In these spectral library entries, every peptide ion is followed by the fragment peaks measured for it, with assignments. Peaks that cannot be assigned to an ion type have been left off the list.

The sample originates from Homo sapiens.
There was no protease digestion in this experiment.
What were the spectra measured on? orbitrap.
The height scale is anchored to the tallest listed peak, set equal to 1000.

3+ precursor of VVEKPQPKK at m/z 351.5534
129.102 1000 y1-18
130.086 97 y1-17
147.113 109 y1
171.149 246 a2
199.144 28 b2
275.208 41 y2
354.250 48 y3-18
363.237 46 y6^2
372.260 480 y3
482.307 49 y4-18
483.292 42 y4-17
597.371 562 y5
725.467 118 y6
836.501 105 y7-18
854.508 96 y7
953.578 69 y8
Conf.: very strong, 99%

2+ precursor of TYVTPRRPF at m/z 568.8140
112.087 36 immonium R-17
120.081 84 immonium F
136.076 348 immonium Y
237.124 644 a2
247.108 97 b2-18
263.139 52 y2
265.119 441 b2
364.187 31 b3
437.748 44 b7^2
518.291 44 y8^2
559.807 38 p-18^2
655.366 269 y5-17
672.393 39 y5
756.415 283 y6-17
855.484 326 y7-17
872.509 35 y7
1136.623 1000 p
Conf.: very strong, 99%